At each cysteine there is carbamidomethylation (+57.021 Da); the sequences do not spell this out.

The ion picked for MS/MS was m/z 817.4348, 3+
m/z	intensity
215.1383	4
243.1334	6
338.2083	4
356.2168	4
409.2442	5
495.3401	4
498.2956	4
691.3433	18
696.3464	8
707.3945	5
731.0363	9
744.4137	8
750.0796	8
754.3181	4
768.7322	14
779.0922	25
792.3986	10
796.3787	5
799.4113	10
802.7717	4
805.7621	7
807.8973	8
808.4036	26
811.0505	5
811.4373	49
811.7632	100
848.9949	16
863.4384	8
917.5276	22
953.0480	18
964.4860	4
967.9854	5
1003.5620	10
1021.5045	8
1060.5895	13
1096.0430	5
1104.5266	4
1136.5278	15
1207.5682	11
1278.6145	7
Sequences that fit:
1. DSQNTAHGYLILNRTLHQQLK, probability 0.90
Formula: C106H172N34O33 | Monoisotopic mass: 2449.2826 Da | Mass error: -0.0 ppm | Backbone bonds with an ion: 10 of 20 | Neutral mass: 2449.283 Da
Fragment matches: int. TL at 215.1383, y18^3 at 707.3945, y19^3 at 750.0796, b7 at 754.3181, y20^3 at 779.0922, b14^2 at 792.3986, precursor-H2O^3 at 811.4373, precursor-NH3^3 at 811.7632, y14^2 at 848.9949, y15^2 at 917.5276, y16^2 at 953.0480, b17^2 at 967.9854, y17^2 at 1003.5620, y18^2 at 1060.5895, b19^2 at 1096.0430

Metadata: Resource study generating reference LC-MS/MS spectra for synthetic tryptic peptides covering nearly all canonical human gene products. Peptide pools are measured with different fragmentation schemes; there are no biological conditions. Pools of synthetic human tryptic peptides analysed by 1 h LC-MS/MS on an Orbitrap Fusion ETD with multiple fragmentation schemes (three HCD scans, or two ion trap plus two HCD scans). Sample conditions: run type: standard. Which fragmentation method? HCD. The peptides are synthetic standards.